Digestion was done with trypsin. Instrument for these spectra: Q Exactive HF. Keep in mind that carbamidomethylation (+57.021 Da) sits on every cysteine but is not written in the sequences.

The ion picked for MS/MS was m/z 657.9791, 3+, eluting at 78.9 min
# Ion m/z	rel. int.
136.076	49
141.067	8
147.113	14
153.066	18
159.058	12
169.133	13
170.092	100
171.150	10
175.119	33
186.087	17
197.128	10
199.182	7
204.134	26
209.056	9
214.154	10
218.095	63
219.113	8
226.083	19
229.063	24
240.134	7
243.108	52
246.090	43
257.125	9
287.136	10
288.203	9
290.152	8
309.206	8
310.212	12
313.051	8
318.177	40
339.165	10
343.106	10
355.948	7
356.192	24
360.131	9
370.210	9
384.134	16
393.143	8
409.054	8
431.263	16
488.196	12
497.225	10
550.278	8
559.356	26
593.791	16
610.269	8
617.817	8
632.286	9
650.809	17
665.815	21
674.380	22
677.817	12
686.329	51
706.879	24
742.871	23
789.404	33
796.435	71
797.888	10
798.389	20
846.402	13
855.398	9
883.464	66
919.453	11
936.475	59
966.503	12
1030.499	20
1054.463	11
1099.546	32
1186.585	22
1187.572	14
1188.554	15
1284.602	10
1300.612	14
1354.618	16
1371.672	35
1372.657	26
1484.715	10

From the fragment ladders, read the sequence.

The uncharged mass of the precursor at m/z 657.9791 (3+) is 1970.915 Da.

y ions in order from the C-terminus, measured from water plus a proton (19.018):
y1 147.113: +128.095 = K
y2 204.134: +57.021 = G
y3 318.177: +114.043 = N
y4 431.263: +113.086 = L/I
y5 559.356: +128.093 = K
y6 674.380: +115.024 = D
y7 789.404: +115.024 = D
y8 936.475: +147.071 = F
y9 1099.546: +163.071 = Y
y10 1186.585: +87.039 = S
y11 1300.612: +114.027 = N
y13 1484.715: +184.103 = perhaps A + L/I, or P + S (order unknown)
From the last y ion to the intact peptide (MH+): 487.21 = an unassigned stretch

b series, read from the N-terminus, beginning at a proton (1.007):
b2 246.090: +245.083 = perhaps M + N (order unknown)
b3 360.131: +114.041 = N
b4 488.196: +128.065 = Q

Result: (245.083 Da)NQ(184.103 Da)NSYFDDKLNGK, incomplete where a mass is shown. Leu and Ile weigh the same, so both are written L.

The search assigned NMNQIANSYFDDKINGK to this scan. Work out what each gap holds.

245.083: NM, 245.083 by calculation
184.103: IA, 184.121 by calculation
Peptide mass: 1970.916 Da (calculated).

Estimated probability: 99%
Fragment ions: Imm-Y at 136.08; y1 at 147.11; AN internal at 186.09; y2 at 204.13; a2 at 218.10; b2-17 at 229.06; NQ internal at 243.11; b2 at 246.09; y3 at 318.18; b3-17 at 343.11; NQI internal at 356.19; b3 at 360.13; y4 at 431.26; b4 at 488.20; y9^2 at 550.28; y5 at 559.36; y10^2 at 593.79; y11^2 at 650.81; y6 at 674.38; y12-17^2 at 677.82; y12^2 at 686.33; y13^2 at 742.87; y7 at 789.40; y14-18^2 at 797.89; y14-17^2 at 798.39; y15-17^2 at 855.40; y8-17 at 919.45; y8 at 936.48; y9 at 1099.55; y10 at 1186.59; y11 at 1300.61; y12-17 at 1354.62; y12 at 1371.67; y13 at 1484.72